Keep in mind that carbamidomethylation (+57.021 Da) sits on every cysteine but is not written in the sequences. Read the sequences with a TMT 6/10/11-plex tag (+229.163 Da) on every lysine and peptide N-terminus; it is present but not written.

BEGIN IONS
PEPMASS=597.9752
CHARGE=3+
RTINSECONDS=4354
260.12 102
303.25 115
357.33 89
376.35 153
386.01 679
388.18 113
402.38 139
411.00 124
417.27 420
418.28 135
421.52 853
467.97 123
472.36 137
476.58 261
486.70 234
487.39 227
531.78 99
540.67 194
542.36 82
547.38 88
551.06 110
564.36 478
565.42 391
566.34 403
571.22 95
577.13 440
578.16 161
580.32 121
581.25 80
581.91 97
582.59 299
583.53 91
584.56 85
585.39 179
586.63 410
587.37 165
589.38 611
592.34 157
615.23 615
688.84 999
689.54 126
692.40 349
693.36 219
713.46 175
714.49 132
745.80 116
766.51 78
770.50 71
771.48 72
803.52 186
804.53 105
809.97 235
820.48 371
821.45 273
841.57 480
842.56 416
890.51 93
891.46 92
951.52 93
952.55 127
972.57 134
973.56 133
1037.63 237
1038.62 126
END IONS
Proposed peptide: NQLQGAMQQFNQR (almost certain)
PTMs: only the fixed ones; Chemical formula: C72[13C]4H123N24[15N]O23S; Calculated mass: 1790.9049 Da; Mass error: -0.6 ppm; Matched intensity: 42%; Cleavages seen: 10 of 12; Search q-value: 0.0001; Taxon: Homo sapiens; Neutral mass: 1790.904 Da; Order not fixed by the main ion series: N1-Q2, Q12-R13
Annotated peaks: y2 (303.25), y3 (417.27), y4 (564.36), y5 (692.40), y6 (820.48), y6(2+) (411.00), y7 (951.52), y7(2+) (476.58), b2 (472.36), b3 (585.39), b4 (713.46), b5 (770.50), b6 (841.57), b6(2+) (421.52), b7 (972.57), b8(2+) (551.06), b9(2+) (615.23), b10(2+) (688.84), prec-H2O(3+) (592.34), y3 M+1 (418.28)

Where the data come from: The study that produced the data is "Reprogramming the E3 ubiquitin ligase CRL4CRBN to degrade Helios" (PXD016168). This sample is of Homo sapiens origin. Sample details: run type: fraction series; strain: Jurkat; material: cells; health: T-cell acute lymphoblastic leukemia cell line; time: 4 hours; tmt channels: vehicle (DMSO) x3, ALV1 1 µM, ALV2 1 µM; fraction: 14. Digestion was done with trypsin. MS/MS on Orbitrap Fusion Lumos, fragmentation by CID. Expect fragment mass errors of up to 0.5 m/z.